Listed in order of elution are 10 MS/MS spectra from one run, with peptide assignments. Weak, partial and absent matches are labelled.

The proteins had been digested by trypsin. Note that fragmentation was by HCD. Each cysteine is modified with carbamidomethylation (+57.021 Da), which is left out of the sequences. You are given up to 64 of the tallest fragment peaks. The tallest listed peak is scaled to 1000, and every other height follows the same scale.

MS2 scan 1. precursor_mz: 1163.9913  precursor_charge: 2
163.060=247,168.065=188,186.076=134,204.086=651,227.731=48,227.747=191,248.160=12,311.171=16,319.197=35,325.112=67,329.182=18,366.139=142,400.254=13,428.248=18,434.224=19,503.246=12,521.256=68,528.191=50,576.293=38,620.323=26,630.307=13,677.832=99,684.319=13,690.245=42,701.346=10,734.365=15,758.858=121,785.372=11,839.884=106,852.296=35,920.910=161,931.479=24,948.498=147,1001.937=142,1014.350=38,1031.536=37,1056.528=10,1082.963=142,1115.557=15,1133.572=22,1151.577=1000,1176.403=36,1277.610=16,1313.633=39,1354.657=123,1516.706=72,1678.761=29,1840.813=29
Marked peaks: 168.07 (HexNAc-2H2O oxonium); 186.08 (HexNAc-H2O oxonium); 204.09 (HexNAc oxonium); 248.16 (y2); 311.17 (b3-H2O); 319.20 (y3); 329.18 (b3); 366.14 (HexHexNAc oxonium); 400.25 (a4); 428.25 (b4); 434.22 (y4); 503.25 (y5-H2O); 521.26 (y5); 528.19 (Hex2HexNAc oxonium); 576.29 (Y1^2); 620.32 (y6); 630.31 (b6); 677.83 (Y2^2); 684.32 (b7-NH3); 701.35 (b7); 734.37 (y7); 758.86 (Y3^2); 785.37 (b8-NH3); 839.88 (Y4^2); 920.91 (Y5^2); 948.50 (Y0); 1151.58 (Y1); 1354.66 (Y2); 1516.71 (Y3); 1678.76 (Y4); 1840.81 (Y5)
ID: ITN[Glycan:HexNAc2Hex6]VSDATK
Chance of being right: 0.90
Lower-ranked matches: nothing close

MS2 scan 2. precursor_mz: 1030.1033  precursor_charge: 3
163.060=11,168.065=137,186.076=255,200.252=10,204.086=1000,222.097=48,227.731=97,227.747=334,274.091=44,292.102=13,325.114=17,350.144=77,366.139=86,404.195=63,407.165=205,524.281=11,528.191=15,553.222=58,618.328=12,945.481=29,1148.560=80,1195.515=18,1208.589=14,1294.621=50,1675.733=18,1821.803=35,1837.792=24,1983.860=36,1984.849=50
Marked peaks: 168.07 (HexNAc-2H2O oxonium); 186.08 (HexNAc-H2O oxonium); 204.09 (HexNAc oxonium); 366.14 (HexHexNAc oxonium); 404.20 (y3); 524.28 (b6-H2O); 528.19 (Hex2HexNAc oxonium); 618.33 (y5); 945.48 (Y0); 1148.56 (Y1); 1294.62 (Y1+Fuc); 1675.73 (Y4); 1837.79 (Y5)
ID: GGNVTLPCK carrying about 2143 Da of N-glycan of unsettled composition
Chance of being right: 0.90
Lower-ranked matches: nothing close

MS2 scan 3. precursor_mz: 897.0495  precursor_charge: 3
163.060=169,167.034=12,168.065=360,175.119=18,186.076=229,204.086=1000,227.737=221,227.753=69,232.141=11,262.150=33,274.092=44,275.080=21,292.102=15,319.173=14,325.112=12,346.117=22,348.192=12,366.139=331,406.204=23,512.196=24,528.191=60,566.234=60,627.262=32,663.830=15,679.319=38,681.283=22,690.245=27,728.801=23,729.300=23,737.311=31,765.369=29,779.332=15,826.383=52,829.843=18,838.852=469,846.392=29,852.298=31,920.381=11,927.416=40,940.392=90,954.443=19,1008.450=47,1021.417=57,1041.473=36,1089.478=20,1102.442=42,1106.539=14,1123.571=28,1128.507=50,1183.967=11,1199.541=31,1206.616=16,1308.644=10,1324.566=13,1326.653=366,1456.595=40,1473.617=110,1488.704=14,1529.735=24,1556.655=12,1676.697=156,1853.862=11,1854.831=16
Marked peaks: 168.07 (HexNAc-2H2O oxonium); 175.12 (y1); 186.08 (HexNAc-H2O oxonium); 204.09 (HexNAc oxonium); 262.15 (y2); 348.19 (b3); 366.14 (HexHexNAc oxonium); 512.20 (HexHexNAcFuc oxonium); 528.19 (Hex2HexNAc oxonium); 663.83 (Y1^2); 765.37 (Y2^2); 846.39 (Y3^2); 927.42 (Y4^2); 1008.45 (Y5^2); 1123.57 (Y0); 1326.65 (Y1); 1529.74 (Y2); 1853.86 (Y4)
ID: LAYATINDSR carrying about 1566 Da of N-glycan of unsettled composition
Chance of being right: 0.90
Lower-ranked matches: nothing close

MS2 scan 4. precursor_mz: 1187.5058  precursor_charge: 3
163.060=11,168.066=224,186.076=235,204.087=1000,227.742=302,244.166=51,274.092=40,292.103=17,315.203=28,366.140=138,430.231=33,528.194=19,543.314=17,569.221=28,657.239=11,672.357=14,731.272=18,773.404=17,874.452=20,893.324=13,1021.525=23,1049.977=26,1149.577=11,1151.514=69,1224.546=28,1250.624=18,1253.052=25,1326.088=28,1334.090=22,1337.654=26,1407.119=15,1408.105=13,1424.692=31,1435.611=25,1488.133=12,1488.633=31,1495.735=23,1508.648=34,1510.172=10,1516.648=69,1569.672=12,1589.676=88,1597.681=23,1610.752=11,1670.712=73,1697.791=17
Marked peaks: 168.07 (HexNAc-2H2O oxonium); 186.08 (HexNAc-H2O oxonium); 204.09 (HexNAc oxonium); 244.17 (y2); 315.20 (y3); 366.14 (HexHexNAc oxonium); 430.23 (y4); 528.19 (Hex2HexNAc oxonium); 543.31 (y5); 672.36 (y6); 773.40 (y7); 874.45 (y8); 1021.53 (y9); 1049.98 (Y0^2); 1149.58 (y10); 1151.51 (Y1^2); 1250.62 (y11); 1253.05 (Y2^2); 1334.09 (Y3^2); 1337.65 (y12); 1424.69 (y13); 1495.74 (y14); 1610.75 (y15); 1697.79 (y16)
ID: GTNESDASSTQFTTEIDAPK with an N-glycan of about 1461 Da, composition not settled, taking the precursor as the M+1 isotope peak
Chance of being right: 0.90
Lower-ranked matches: nothing close

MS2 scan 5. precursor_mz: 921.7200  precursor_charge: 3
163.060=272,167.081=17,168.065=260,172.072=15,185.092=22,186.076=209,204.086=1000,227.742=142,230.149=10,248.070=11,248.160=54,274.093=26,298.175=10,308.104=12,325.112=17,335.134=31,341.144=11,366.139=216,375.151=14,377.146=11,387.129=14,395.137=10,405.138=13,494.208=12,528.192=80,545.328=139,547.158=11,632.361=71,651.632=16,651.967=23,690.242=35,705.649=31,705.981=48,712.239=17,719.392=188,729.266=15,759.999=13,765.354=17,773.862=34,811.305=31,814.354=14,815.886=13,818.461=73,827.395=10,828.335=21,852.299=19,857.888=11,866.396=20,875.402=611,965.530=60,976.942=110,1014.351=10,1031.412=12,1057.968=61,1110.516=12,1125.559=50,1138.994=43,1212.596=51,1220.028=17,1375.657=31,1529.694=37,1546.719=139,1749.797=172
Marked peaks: 167.08 (internal SP-H2O); 168.07 (HexNAc-2H2O oxonium); 172.07 (b2); 185.09 (internal SP); 186.08 (HexNAc-H2O oxonium); 204.09 (HexNAc oxonium); 230.15 (y2-H2O); 248.07 (internal SC); 248.16 (y2); 298.18 (internal PSI); 308.10 (internal CF); 335.13 (b3); 366.14 (HexHexNAc oxonium); 395.14 (internal SCF); 405.14 (b4-NH3); 494.21 (internal SCFV); 528.19 (Hex2HexNAc oxonium); 545.33 (y5); 632.36 (y6); 651.63 (Y2^3); 651.97 (Y2^3 iso1); 705.65 (Y3^3); 705.98 (Y3^3 iso1); 712.24 (b6-NH3); 719.39 (y7); 729.27 (b6); 773.86 (Y0^2); 811.31 (b7-NH3); 818.46 (y8); 828.34 (b7); 875.40 (Y1^2); 965.53 (y9); 976.94 (Y2^2); 1057.97 (Y3^2); 1125.56 (y10); 1138.99 (Y4^2); 1212.60 (y11); 1220.03 (Y5^2); 1375.66 (y12); 1546.72 (Y0); 1749.80 (Y1)
ID: GN[Glycan:HexNAc2Hex5]YSCFVSSPSITK
Chance of being right: 0.90
Lower-ranked matches: nothing close

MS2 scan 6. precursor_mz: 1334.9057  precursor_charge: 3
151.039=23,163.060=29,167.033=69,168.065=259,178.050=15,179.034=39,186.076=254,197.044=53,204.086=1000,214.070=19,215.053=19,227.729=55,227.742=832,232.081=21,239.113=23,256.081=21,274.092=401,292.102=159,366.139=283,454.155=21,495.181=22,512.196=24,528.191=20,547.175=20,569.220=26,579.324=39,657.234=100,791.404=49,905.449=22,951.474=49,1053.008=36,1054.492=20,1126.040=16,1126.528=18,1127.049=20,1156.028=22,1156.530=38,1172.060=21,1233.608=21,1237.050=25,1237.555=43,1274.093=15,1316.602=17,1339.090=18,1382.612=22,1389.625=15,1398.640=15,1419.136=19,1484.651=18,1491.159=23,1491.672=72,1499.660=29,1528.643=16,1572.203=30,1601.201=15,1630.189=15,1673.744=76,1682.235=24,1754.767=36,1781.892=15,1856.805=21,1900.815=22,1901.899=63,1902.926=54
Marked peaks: 168.07 (HexNAc-2H2O oxonium); 186.08 (HexNAc-H2O oxonium); 204.09 (HexNAc oxonium); 239.11 (b2); 274.09 (NeuAc-H2O oxonium); 292.10 (NeuAc oxonium); 366.14 (HexHexNAc oxonium); 512.20 (HexHexNAcFuc oxonium); 528.19 (Hex2HexNAc oxonium); 579.32 (y4); 657.23 (HexHexNAcNeuAc oxonium); 791.40 (y6); 905.45 (y7); 951.47 (Y1^2); 1053.01 (Y2^2); 1126.04 (Y2+Fuc^2)
ID: THN[Glycan:HexNAc6Hex4Fuc1NeuAc1]LTNLNPDLQYR
Chance of being right: 0.90
Lower-ranked matches: nothing close

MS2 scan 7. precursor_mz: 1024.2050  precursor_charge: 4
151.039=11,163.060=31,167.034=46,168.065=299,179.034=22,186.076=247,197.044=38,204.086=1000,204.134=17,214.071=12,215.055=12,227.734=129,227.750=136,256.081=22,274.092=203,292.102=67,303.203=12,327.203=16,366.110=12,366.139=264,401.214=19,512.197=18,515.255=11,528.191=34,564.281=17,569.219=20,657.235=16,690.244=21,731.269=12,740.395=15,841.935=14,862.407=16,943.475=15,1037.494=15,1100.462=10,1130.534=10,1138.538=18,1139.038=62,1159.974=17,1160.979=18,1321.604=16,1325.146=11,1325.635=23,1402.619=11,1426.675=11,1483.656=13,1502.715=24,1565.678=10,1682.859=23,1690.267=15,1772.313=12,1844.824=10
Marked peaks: nothing assigned
ID: not identified

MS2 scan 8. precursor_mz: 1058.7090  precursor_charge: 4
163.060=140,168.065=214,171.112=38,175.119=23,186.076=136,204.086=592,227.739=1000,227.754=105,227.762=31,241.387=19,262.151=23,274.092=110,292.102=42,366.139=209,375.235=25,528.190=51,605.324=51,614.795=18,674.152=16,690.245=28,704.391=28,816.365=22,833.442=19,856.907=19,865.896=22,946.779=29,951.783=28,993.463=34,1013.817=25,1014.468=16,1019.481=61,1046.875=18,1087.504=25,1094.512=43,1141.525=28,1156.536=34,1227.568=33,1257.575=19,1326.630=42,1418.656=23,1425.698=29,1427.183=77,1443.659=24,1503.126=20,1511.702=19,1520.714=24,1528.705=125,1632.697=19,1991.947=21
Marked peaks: 168.07 (HexNAc-2H2O oxonium); 171.11 (b2); 175.12 (y1); 186.08 (HexNAc-H2O oxonium); 204.09 (HexNAc oxonium); 262.15 (y2); 366.14 (HexHexNAc oxonium); 375.24 (y3); 528.19 (Hex2HexNAc oxonium); 605.32 (y5); 704.39 (y6); 833.44 (y7); 951.78 (Y0^3); 993.46 (y8); 1019.48 (Y1^3); 1094.51 (y9); 1156.54 (b11); 1227.57 (b12); 1257.58 (y10); 1326.63 (b13); 1425.70 (b14); 1427.18 (Y0^2); 1528.71 (Y1^2)
ID: GIASLTMDTHEAVVGNYTCEVTELSR with an N-glycan of about 1378 Da, composition not settled
Chance of being right: 0.90
Lower-ranked matches: nothing close

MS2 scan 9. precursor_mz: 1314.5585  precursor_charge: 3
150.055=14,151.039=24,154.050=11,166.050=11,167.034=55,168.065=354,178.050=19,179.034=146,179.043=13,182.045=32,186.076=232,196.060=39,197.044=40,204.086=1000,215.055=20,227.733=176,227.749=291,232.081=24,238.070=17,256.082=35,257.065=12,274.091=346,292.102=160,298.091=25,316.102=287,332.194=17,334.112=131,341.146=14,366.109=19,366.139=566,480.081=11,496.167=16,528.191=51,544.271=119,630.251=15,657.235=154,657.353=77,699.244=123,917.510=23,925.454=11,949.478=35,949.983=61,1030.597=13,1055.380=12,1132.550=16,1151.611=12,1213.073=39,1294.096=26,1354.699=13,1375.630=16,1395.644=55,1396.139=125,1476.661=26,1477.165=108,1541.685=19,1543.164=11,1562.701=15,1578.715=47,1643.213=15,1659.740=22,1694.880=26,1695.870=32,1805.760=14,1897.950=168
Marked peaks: 168.07 (HexNAc-2H2O oxonium); 186.08 (HexNAc-H2O oxonium); 204.09 (HexNAc oxonium); 274.09 (NeuAc-H2O oxonium); 292.10 (NeuAc oxonium); 332.19 (y3); 341.15 (internal PDQ); 366.14 (HexHexNAc oxonium); 528.19 (Hex2HexNAc oxonium); 544.27 (y5); 657.24 (HexHexNAcNeuAc oxonium); 657.35 (y6); 917.51 (y8); 925.45 (b9); 949.48 (Y1^2); 949.98 (Y1^2 iso1); 1030.60 (y9); 1151.61 (b11); 1213.07 (Y4^2); 1294.10 (Y5^2); 1694.88 (Y0); 1695.87 (Y0 iso1); 1897.95 (Y1)
ID: YTGNASALFILPDQGK carrying about 2247 Da of N-glycan of unsettled composition
Chance of being right: 0.90
Lower-ranked matches: nothing close

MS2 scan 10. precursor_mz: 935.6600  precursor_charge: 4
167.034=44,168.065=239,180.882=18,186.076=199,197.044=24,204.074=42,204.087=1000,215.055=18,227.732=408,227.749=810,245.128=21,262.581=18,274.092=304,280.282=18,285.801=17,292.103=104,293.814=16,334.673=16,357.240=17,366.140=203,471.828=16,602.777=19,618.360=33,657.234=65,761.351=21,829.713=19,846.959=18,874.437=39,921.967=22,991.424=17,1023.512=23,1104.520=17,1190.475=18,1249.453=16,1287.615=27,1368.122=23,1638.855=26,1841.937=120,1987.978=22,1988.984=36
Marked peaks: 168.07 (HexNAc-2H2O oxonium); 186.08 (HexNAc-H2O oxonium); 204.09 (HexNAc oxonium); 245.13 (internal FP); 274.09 (NeuAc-H2O oxonium); 292.10 (NeuAc oxonium); 366.14 (HexHexNAc oxonium); 618.36 (y5); 657.23 (HexHexNAcNeuAc oxonium); 761.35 (b7); 874.44 (b8); 1638.86 (Y0); 1841.94 (Y1); 1987.98 (Y1+Fuc); 1988.98 (Y1+Fuc iso1)
ID: MTQESALIFPFLN[Glycan:HexNAc5Hex4Fuc1NeuAc1]K
Chance of being right: 0.90
Lower-ranked matches: nothing close